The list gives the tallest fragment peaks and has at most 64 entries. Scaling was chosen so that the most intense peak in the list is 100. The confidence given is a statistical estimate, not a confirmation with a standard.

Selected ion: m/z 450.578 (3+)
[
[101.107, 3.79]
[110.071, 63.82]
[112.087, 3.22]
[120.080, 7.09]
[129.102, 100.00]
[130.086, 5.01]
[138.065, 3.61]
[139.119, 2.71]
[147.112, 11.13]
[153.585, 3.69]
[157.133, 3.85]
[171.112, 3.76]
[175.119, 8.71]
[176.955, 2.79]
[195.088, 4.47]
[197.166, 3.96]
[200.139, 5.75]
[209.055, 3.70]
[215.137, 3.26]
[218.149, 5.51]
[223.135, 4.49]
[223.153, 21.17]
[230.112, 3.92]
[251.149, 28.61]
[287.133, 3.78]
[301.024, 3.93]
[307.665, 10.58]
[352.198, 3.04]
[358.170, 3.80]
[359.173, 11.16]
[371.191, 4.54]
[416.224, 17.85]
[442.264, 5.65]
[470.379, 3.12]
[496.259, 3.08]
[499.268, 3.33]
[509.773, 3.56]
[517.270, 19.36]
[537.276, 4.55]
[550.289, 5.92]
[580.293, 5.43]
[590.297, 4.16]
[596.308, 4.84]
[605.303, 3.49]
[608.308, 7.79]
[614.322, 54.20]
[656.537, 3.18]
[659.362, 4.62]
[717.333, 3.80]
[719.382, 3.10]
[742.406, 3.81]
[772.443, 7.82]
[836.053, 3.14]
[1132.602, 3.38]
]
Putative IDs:
1. HLTQGAKPTGPSR, probability 0.99
Modified residues: none
Elemental formula: C57H96N20O18
Calculated mass: 1348.7211 Da
Explained intensity: 55%
From protein: DNA-directed RNA polymerase subunit omega (rpoZ, A0A0K2GC18)
Location: 32-44
Taxon: Nitrospira moscoviensis
Peak labels: 175.119 = y1 +R, 416.224 = y4 +GPS, 517.270 = y5 +T, 614.322 = y6 +P, 307.665 = y6++, 742.406 = y7 +K, 550.289 = y11++, 251.149 = b2 +HL, 352.198 = b3 +T, 537.276 = b5 +QG, 608.308 = b6 +A, 496.259 = b10++, 596.308 = y6-H2O, 590.297 = b6-H2O, 719.382 = b7-NH3, 223.153 = a2, 200.139 = internal AK, 215.137 = internal LT, 230.112 = internal TQ, 287.133 = internal TQG, 358.170 = internal TQGA, 101.107 = imm(K), 110.071 = imm(H), 112.087 = imm(R-NH3)

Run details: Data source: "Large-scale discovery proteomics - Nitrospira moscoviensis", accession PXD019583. Species: Nitrospira moscoviensis. Proteolytic enzyme: trypsin. The instrument used was Q Exactive.